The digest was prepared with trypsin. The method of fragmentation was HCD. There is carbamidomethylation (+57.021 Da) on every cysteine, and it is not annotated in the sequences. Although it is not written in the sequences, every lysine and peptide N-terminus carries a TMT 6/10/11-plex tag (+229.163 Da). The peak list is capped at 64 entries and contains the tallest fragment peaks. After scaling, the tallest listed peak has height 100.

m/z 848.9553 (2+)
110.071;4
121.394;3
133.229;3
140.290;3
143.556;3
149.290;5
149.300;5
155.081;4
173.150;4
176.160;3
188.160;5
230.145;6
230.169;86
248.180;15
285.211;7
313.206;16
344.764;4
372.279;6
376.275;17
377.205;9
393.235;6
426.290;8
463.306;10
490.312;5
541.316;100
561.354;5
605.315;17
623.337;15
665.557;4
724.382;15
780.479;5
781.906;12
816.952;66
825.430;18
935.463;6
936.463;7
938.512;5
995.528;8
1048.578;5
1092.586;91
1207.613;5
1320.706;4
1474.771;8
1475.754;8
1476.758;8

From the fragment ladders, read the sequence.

The precursor ion (m/z 848.9553, charge 2+) has a neutral mass of 1695.896 Da.

y fragments, read from the C-terminus, starting with one water and one proton (19.018):
y1 376.275: +357.257 = K(+229.16)
y2 463.306: +87.031 = S
y3 623.337: +160.031 = C(+57.02)
y4 724.382: +101.045 = T
y5 825.430: +101.048 = T
y6 938.512: +113.082 = L/I
y7 995.528: +57.016 = G
y8 1092.586: +97.058 = P
y9 1207.613: +115.027 = D
y10 1320.706: +113.093 = L/I
From the final y ion to the full peptide (MH+): 376.20 = M(+15.99) with the terminal +229.16

b series | from N-terminus | start H+ (1.007):
b1 377.205: +376.198 = M(+15.99) with the terminal +229.16
b3 605.315: +228.110 = tentatively D + L/I, or E + V, or M + P, order unknown

The peptide that matches is M[Oxidation]LDPGLTTCSK, with a calculated mass of 1695.894 Da. The mass differences alone cannot distinguish L from I.

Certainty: confident, 99%
Annotated peaks: intact tag (230.169) | y1 (376.275) | b1 (377.205) | b2-CH4SO (426.290) | y2 (463.306) | b3-CH4SO (541.316) | b3 (605.315) | y3 (623.337) | y4 (724.382) | precursor-CH4SO(2+) (816.952) | y5 (825.430) | y6 (938.512) | y7 (995.528) | y8 (1092.586) | y9 (1207.613) | y10 (1320.706)